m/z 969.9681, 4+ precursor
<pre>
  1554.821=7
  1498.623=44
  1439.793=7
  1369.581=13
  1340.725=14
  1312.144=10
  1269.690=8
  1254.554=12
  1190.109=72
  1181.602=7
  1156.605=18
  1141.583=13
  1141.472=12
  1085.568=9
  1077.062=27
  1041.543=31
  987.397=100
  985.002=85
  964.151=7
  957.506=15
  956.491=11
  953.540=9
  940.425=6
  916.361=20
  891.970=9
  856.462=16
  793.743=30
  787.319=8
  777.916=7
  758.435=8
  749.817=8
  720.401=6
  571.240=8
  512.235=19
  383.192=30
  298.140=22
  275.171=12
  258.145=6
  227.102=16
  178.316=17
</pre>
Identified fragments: 275.171 [y2+], 856.462 [y7+], 957.506 [y8+], 1085.568 [y9+], 1156.605 [y10+], 1269.690 [y11+], 1340.725 [y12+], 1439.793 [y13+], 720.401 [y13++], 1554.821 [y14+], 777.916 [y14++], 891.970 [y16++], 956.491 [y17++], 985.002 [y18++], 1041.543 [y19++], 1077.062 [y20++], 1141.583 [y21++], 1190.109 [y22++], 793.743 [y22+++], 1312.144 [y24++], 964.151 [y27+++], 787.319 [b6+], 916.361 [b7+], 987.397 [b8+], 1141.472 [b10+], 571.240 [b10++], 1254.554 [b11+], 1369.581 [b12+], 1498.623 [b13+], 749.817 [b13++], 258.145 [y2-NH3+], 1181.602 [y22-NH3++], 227.102 [int EP], 298.140 [int EAP], 383.192 [int PGLD], 512.235 [int PGLDE]
Candidate: MQFQHDEAPGLDEPEALGEEVDVALAQTPVRNDQK [near certain]
Elemental formula: C165H258N46O60S
Precursor error: +4.1 ppm
Matched intensity: 95%
Measured neutral mass: 3875.843 Da
Order taken from the database: M1-D6, P9-G10, E20-V21, P29-D33, Q34-K35

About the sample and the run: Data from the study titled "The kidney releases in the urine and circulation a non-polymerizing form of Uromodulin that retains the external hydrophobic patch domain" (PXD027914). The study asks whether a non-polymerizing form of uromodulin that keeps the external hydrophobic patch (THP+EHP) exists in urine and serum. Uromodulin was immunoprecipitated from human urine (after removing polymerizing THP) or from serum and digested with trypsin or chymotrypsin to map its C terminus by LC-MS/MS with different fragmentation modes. Protease used: trypsin. Fragmentation = HCD.